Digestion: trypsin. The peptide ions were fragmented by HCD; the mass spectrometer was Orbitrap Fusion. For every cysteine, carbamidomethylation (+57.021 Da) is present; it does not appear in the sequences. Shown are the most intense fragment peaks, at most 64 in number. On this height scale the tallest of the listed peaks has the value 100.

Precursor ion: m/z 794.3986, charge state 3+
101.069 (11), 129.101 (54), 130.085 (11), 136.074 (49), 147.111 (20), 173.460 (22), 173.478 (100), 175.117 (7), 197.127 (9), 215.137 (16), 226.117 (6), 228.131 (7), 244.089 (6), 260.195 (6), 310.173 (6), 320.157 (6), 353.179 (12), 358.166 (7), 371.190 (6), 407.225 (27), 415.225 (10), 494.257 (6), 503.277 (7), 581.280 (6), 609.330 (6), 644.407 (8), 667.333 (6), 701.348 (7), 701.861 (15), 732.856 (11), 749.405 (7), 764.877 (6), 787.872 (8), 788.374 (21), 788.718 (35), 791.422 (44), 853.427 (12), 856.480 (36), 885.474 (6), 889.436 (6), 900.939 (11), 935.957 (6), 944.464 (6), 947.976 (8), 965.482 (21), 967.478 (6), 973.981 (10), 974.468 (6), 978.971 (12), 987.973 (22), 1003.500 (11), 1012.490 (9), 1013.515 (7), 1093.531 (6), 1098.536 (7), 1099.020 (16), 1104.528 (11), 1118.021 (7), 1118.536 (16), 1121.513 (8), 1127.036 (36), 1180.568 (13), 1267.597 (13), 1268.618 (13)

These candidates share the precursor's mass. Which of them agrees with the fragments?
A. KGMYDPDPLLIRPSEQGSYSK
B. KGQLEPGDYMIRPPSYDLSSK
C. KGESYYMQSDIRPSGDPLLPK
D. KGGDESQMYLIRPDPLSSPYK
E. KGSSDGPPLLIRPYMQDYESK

Answer: D

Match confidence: confident, 99%
Explained peaks: imm Q 101.069, y1-H2O 129.101, y1-NH3 130.085, imm Y 136.074, y1 147.111, b3-NH3 226.117, y2 310.173, b4 358.166, y3 407.225, y4 494.257, y5 581.280, prec-NH3³⁺ 788.718, y7 791.422, b16²⁺ 900.939, b17²⁺ 944.464, y16²⁺ 947.976, b18-H2O²⁺ 978.971, b18²⁺ 987.973, y9 1003.500, y17²⁺ 1012.490, y19²⁺ 1098.536, b20²⁺ 1118.021, y20²⁺ 1127.036
Probably co-isolated: GVYSSQSEFVQDLK, 2+, precursor 793.89. Ions: y2 260.195, b3 320.157, y4 503.277, y8 965.482, y10 1180.568, y11 1267.597